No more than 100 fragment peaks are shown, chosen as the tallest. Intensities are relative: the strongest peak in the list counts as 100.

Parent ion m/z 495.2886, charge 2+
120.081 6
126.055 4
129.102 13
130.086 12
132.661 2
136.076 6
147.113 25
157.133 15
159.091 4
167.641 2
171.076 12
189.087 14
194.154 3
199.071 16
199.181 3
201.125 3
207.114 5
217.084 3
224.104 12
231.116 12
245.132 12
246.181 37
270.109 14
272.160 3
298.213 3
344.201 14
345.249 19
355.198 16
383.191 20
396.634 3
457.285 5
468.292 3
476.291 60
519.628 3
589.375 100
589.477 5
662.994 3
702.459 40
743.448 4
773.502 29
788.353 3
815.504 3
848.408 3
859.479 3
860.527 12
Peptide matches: {"ESALLMVVK": "very high"}
PTMs: none; Calculated monoisotopic mass: 988.5627 Da; Matched intensity: 79%
Fragment annotation: y1 (147.113), y2 (246.181), y3 (345.249), y4 (476.291), y5 (589.375), y6 (702.459), y7 (773.502), y8 (860.527), b2 (217.084), y1-H2O (129.102), y1-NH3 (130.086), b2-H2O (199.071), b3-H2O (270.109), b4-H2O (383.191), a2 (189.087), MV internal (231.116), LM internal (245.132), SAL internal (272.160), ALL internal (298.213), LMV internal (344.201), LLMV internal (457.285)

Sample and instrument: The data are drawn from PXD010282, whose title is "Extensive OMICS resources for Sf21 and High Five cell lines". Species in the dataset: Spodoptera frugiperda and Trichoplusia ni. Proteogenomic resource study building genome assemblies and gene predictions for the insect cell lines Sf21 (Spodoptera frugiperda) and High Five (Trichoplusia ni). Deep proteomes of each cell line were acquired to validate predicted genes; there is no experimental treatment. Sample conditions: strain: High Five; material: cells; extract: tryptic peptides, high pH reversed-phase prefractionated; method: MaxQuant Andromeda peak list, HCD FTMS. The protease used was trypsin. Note that fragments of known charge are reported as if singly charged.